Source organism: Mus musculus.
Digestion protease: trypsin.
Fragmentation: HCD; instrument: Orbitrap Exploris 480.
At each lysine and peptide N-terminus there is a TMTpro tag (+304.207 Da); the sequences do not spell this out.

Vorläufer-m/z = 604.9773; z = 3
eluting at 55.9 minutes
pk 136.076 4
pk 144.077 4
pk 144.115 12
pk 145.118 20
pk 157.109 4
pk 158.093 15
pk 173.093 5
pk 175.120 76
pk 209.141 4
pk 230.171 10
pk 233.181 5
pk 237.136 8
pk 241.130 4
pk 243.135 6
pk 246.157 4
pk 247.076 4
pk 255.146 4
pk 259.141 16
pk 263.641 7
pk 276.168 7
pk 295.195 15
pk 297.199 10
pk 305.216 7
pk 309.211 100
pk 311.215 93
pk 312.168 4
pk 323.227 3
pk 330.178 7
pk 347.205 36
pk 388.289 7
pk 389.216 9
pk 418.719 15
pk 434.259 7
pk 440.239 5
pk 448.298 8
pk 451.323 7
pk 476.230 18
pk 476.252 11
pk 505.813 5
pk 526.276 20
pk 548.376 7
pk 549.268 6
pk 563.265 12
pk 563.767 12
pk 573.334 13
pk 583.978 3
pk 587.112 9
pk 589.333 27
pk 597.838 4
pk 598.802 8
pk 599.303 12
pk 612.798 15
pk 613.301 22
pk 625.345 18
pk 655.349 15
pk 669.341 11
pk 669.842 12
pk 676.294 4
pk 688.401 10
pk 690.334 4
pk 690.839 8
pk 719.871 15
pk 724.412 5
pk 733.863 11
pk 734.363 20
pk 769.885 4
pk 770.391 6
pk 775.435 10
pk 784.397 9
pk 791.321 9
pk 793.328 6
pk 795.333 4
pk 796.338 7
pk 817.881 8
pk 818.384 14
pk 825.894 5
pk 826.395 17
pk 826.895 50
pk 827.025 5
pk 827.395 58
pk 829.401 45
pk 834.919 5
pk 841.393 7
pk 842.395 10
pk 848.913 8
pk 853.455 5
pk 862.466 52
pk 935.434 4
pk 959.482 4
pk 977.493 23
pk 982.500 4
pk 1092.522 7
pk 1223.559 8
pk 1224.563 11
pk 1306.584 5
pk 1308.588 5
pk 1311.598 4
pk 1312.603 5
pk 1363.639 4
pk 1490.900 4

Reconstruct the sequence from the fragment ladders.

Neutral precursor mass: 1811.910 Da, from m/z 604.9773 at charge 3+.

y fragments, read from the C-terminus, starting with one water and one proton (19.018):
y1 175.120: +156.102 = R
y2 276.168: +101.048 = T
y3 347.205: +71.037 = A
y4 476.252: +129.047 = E
y5 589.333: +113.081 = L/I
y6 688.401: +99.068 = V
y7 775.435: +87.034 = S
y8 862.466: +87.031 = S
y9 977.493: +115.027 = D
y10 1092.522: +115.029 = D
y11 1223.559: +131.037 = M
Between the last y ion and the whole peptide (MH+): 589.36 = a gap that could be E + R, or V + W, after taking off the terminal +304.21

That gives {589.36}MDDSSVLEATR; these steps do not settle the rest. L = Leu or Ile.

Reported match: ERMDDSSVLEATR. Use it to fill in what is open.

589.36 = [TMTpro]-ER (calculated 589.351)
Peptide mass: 1811.901 Da (calculated).

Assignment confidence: very high
Ions assigned:
* 157.109 = y1-H2O
* 158.093 = y1-NH3
* 175.120 = y1
* 259.141 = y2-NH3
* 276.168 = y2
* 305.216 = whole tag
* 330.178 = y3-NH3
* 347.205 = y3
* 418.719 = b4++
* 434.259 = b1
* 476.230 = b5++
* 476.252 = y4
* 563.265 = b7++
* 563.767 = b7++ isotope
* 573.334 = b2-NH3
* 589.333 = y5
* 599.303 = precursor-NH3+++
* 612.798 = b8++
* 613.301 = b8++ isotope
* 669.341 = b9++
* 669.842 = b9++ isotope
* 688.401 = y6
* 690.334 = y12++
* 733.863 = b10++
* 734.363 = b10++ isotope
* 775.435 = y7
* 862.466 = y8
* 959.482 = y9-H2O
* 977.493 = y9
* 1092.522 = y10
* 1223.559 = y11
* 1224.563 = y11 isotope